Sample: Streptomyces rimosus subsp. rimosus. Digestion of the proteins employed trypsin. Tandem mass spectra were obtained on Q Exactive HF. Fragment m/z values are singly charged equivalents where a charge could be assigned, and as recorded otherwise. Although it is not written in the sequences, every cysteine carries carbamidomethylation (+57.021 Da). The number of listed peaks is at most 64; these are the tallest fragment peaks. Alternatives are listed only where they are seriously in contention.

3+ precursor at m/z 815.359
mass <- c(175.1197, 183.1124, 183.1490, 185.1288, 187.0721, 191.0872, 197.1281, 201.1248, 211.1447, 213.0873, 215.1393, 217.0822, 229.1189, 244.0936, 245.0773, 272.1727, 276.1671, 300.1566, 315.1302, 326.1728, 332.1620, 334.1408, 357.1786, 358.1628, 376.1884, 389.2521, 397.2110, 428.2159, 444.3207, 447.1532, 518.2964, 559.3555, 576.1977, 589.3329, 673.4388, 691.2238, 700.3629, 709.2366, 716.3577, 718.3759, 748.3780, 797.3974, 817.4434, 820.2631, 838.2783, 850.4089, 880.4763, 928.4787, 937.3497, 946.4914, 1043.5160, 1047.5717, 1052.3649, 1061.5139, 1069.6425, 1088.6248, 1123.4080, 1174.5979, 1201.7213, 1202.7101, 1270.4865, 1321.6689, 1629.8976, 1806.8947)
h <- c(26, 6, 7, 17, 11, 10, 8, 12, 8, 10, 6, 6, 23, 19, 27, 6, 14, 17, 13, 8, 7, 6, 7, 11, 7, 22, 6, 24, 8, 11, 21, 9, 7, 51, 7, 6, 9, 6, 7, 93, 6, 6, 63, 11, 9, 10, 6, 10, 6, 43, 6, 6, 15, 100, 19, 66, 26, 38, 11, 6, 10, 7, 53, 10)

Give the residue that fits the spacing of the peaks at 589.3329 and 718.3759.
Difference 129.0430, in line with glutamate (E) (residue mass 129.0426).

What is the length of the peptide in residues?
21 residues long.

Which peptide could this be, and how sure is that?
#1 EGYDEDEVDAFLDEVEAELTR (high)

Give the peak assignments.
mz,ion
1061.51,y9
718.38,y6
817.44,y7
589.33,y5
946.49,y8
1174.60,y10
245.08,internal-DE
175.12,y1
1123.41,b10
229.12,internal-EV
389.25,y3
518.30,y4
300.16,internal-VEA
1052.36,b9
276.17,y2
201.12,internal-EV-CO
358.16,internal-LDE
187.07,b2
820.26,b7-H2O
447.15,b4-H2O
1270.49,b11
928.48,y8-H2O
700.36,y6-H2O
838.28,b7
197.13,internal-LT-H2O
376.19,internal-FLD
576.20,b5-H2O
1321.67,y11
334.14,internal-DAF
691.22,b6-H2O
937.35,b8
217.08,internal-DE-CO
709.24,b6
215.14,internal-LT
1043.52,y9-H2O